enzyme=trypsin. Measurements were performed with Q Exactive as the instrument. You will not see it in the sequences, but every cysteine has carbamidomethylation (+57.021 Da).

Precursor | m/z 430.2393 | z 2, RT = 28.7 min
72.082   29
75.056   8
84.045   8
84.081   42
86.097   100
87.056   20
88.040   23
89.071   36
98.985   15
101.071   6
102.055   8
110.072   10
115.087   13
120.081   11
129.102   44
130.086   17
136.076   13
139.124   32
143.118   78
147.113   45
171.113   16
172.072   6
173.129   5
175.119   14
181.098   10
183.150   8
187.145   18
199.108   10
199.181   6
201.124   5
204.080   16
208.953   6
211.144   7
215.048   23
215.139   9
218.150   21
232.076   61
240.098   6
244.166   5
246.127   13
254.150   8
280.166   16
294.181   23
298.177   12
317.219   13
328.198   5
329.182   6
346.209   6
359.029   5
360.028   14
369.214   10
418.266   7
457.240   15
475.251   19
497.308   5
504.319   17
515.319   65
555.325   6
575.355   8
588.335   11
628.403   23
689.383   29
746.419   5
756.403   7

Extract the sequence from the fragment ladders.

Neutral mass 858.464 Da (precursor m/z 430.2393, 2+).

y series, C-terminal end first, starting from the mass of water plus a proton (19.018):
y1 147.113: +128.095 = K
y2 218.150: +71.037 = A
y3 317.219: +99.069 = V
y4 418.266: +101.047 = T
y5 515.319: +97.053 = P
y6 628.403: +113.084 = L/I
Difference between MH+ and the last y ion: 231.07 = a gap, perhaps A + C(+57.02)

These singly charged ions give only part of the sequence: <gap 231.07>LPTVAK. Leu and Ile weigh the same, so both are written L.

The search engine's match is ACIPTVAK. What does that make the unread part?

Gap 231.07 -> AC[Carbamidomethyl] (231.068)
The peptide's calculated mass is 858.463 Da.

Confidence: 99%
Ions assigned: 72.082 [immonium V], 84.081 [immonium K-NH3], 86.097 [immonium L/I], 129.102 [y1-H2O], 130.086 [y1-NH3], 147.113 [y1], 201.124 [y2-NH3], 204.080 [a2], 218.150 [y2], 232.076 [b2], 280.166 [internal PTV-H2O], 298.177 [internal PTV], 317.219 [y3], 369.214 [internal PTVA], 418.266 [y4], 497.308 [y5-H2O], 515.319 [y5], 628.403 [y6]
Looks chimeric with: GITLEQAK, 2+, precursor 430.25. Ions: 171.113 [b2], 346.209 [y3], 475.251 [y4], 588.335 [y5], 689.383 [y6]